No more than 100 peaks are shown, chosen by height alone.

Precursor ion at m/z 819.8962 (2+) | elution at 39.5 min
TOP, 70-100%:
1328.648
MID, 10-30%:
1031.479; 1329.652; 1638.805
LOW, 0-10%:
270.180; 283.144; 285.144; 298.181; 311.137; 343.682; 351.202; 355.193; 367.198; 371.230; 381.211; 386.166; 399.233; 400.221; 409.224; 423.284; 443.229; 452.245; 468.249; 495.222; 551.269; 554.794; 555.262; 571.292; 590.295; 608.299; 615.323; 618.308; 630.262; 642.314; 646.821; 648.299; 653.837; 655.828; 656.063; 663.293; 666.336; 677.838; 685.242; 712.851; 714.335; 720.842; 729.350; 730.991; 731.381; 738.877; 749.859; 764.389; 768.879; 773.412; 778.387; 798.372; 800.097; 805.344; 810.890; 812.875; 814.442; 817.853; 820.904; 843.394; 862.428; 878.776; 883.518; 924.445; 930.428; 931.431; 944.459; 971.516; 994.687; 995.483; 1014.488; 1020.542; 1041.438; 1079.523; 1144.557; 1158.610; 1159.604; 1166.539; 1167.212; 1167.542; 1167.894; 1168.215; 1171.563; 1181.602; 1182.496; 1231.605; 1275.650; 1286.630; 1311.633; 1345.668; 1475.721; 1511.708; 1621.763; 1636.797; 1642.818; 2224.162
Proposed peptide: YFPSITSNNFTYGK (secure, 99%)
Mods: none; Formula: C77H107N17O23; Monoisotopic mass: 1637.7726 Da; Intensity explained: 70%; Bond coverage: 11 of 13; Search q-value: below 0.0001; Source protein: Iron complex outermembrane recepter protein (SAMN05444388_10372, A0A1M5KGD8); Position in protein: 332-345; Observed mass: 1637.778 Da; Order taken from the database: Y12-K14
Peak annotations: y12 1328.648; y12 13C 1329.652; y9 1031.479; y12-NH3 1311.633; y8 930.428; a2 283.144; y13 1475.721; y7 843.394; y11 1231.605; y8 13C 931.431; b2 311.137; y3 367.198; y4 468.249; b5-H2O 590.295; y12-H2O 2+ 655.828; parent-H2O 2+ 810.890; b4 495.222; y6 729.350; b10 1171.563; y10 1144.557; b7-H2O 778.387; b5 608.299; y5 615.323

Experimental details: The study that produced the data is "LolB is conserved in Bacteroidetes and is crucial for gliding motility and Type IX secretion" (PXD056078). The sample was sourced from Flavobacterium johnsoniae. Cleavage enzyme: trypsin. Acquired on timsTOF Pro.